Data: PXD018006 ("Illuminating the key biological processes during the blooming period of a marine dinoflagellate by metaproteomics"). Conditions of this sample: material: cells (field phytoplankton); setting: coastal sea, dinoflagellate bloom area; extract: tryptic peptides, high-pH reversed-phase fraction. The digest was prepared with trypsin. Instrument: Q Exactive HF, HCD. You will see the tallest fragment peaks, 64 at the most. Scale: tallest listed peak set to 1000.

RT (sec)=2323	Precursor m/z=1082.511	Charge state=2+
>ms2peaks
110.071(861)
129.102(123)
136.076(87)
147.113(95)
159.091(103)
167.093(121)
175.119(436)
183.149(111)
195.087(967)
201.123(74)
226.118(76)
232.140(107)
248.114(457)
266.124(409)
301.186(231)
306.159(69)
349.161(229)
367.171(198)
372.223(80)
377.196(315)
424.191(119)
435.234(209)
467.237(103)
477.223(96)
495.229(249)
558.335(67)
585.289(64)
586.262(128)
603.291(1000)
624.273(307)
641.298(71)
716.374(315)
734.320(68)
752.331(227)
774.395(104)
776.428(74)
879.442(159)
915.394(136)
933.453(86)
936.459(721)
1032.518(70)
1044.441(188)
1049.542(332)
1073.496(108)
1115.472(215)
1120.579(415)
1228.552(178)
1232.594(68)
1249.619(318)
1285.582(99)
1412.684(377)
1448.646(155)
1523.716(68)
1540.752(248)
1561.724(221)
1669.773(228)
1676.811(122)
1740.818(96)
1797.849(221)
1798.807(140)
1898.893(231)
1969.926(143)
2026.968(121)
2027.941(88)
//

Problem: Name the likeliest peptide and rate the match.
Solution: HGATGAEQYEALGYLPEAMR (confidence 99%)

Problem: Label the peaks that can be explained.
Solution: {"y5": 603.29, "b2": 195.09, "imm. H": 110.07, "y8": 936.46, "b3-H2O": 248.11, "y1": 175.12, "y10": 1120.58, "b3": 266.12, "y12": 1412.68, "y9": 1049.54, "y11": 1249.62, "y3": 377.20, "y6": 716.37, "b7": 624.27, "b6": 495.23, "y13": 1540.75, "y17": 1898.89, "b4-H2O": 349.16, "y14": 1669.77, "b8": 752.33, "b15": 1561.72, "y16": 1797.85, "b11": 1115.47, "b4": 367.17, "b10": 1044.44, "b12": 1228.55, "y7": 879.44, "b14": 1448.65, "y18": 1969.93, "b9": 915.39, "y5-NH3": 586.26, "y19": 2026.97, "a2": 167.09, "b5": 424.19, "precursor-H2O++": 1073.50, "a6": 467.24, "b13": 1285.58, "y15": 1740.82, "b6-H2O": 477.22, "imm. Y": 136.08, "y9-NH3": 1032.52, "y2": 306.16, "y13-NH3": 1523.72, "b8-H2O": 734.32, "y11-NH3": 1232.59}

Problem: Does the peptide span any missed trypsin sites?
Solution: None.

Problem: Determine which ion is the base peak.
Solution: Peak m/z 603.291 -> y5: the last 5 residues (PEAMR), charge 1+.